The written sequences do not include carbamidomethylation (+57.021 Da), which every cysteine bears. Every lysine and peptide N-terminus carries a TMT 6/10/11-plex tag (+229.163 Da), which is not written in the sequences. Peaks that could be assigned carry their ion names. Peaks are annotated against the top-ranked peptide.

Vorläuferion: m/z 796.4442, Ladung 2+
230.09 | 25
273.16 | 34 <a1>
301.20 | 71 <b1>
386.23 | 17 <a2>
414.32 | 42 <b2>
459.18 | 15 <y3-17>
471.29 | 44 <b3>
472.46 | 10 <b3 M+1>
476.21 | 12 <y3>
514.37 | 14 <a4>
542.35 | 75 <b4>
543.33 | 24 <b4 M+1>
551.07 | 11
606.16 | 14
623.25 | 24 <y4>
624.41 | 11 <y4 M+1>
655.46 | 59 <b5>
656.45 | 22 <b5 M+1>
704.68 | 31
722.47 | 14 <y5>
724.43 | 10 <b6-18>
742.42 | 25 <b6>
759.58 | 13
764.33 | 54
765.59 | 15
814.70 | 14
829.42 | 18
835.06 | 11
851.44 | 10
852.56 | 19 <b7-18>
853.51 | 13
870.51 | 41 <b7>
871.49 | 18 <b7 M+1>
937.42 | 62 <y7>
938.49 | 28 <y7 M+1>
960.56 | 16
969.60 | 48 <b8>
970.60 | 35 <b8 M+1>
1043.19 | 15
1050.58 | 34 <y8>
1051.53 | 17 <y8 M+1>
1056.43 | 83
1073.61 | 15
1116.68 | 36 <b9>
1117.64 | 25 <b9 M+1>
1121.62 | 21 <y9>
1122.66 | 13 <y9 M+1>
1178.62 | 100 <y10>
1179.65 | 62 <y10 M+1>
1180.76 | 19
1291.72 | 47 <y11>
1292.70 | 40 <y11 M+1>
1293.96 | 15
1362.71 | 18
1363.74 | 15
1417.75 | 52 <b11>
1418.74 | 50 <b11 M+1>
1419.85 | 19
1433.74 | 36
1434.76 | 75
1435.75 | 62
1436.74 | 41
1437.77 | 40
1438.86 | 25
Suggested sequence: AIGALSQVFWDR, probability 0.99
Modified residues: only the fixed ones
Elemental formula: C71[13C]4H115N18[15N]O19
Theoretical neutral mass: 1590.8721 Da
Mass error: +1.1 ppm
Bonds covered: 10 of 11
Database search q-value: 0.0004
Protein's organism: Pelagomonas calceolata
Measured neutral mass: 1590.874 Da
Stretches of unproven order: W10-D11

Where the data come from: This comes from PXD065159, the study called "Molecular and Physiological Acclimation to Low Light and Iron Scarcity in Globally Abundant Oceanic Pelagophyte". The sample originates from Pelagomonas calceolata. Conditions of this sample: strain: CCMP1756; material: cells; medium: Aquil synthetic seawater; mixed conditions: iron replete, deplete and resupply at high and low light, day and night, plus pooled reference; fraction: 9. Digest: trypsin. Acquired on LTQ Orbitrap Velos with CID. Fragments were measured at unit resolution, so match them within 0.5 m/z.